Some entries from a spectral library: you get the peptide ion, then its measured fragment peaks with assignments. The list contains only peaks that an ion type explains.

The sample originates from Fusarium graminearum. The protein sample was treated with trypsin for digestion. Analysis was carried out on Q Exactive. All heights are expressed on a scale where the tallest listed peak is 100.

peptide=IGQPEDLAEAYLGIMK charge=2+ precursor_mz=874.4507
129.103,24 (y1-H2O)
130.087,7 (y1-NH3)
136.076,33 (imm. Y)
147.113,18 (y1)
171.113,23 (b2)
186.088,9 (internal GQ)
199.109,19 (internal PE-CO)
227.103,29 (internal PE)
271.177,14 (a3)
272.125,7 (internal AEA)
278.154,36 (y2)
299.173,35 (b3)
334.176,6 (internal YLG)
342.131,72 (internal PED)
391.239,6 (y3)
448.260,52 (y4)
455.213,25 (internal PEDL)
526.254,20 (internal PEDLA)
561.343,25 (y5)
655.296,23 (internal PEDLAE)
724.409,29 (y6)
725.370,42 (y13²⁺)
780.400,27 (y14-H2O²⁺)
780.889,9 (y14-NH3²⁺)
781.392,10 (y14-NH3²⁺ isotope)
795.445,47 (y7)
924.487,55 (y8)
995.525,73 (y9)
1108.611,22 (y10)
1223.641,42 (y11)
1352.681,17 (y12)
1449.733,100 (y13)
P(correct): 99%

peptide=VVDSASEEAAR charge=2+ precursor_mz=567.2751
171.150,95 (a2)
175.119,9 (y1)
185.056,2 (internal DS-H2O)
199.145,31 (b2)
203.068,3 (internal DS)
215.103,4 (internal VD)
217.081,1 (internal SE)
246.156,2 (y2)
284.124,2 (internal VDS-H2O)
300.166,2 (y3-NH3)
302.136,3 (internal VDS)
314.172,7 (b3)
317.195,6 (y3)
401.687,3 (y8-H2O²⁺)
446.236,8 (y4)
575.279,6 (y5)
662.314,26 (y6)
733.352,15 (y7)
820.383,36 (y8)
917.396,9 (y9-H2O)
918.388,3 (y9-NH3)
935.409,100 (y9)
1034.473,10 (y10)
P(correct): 99%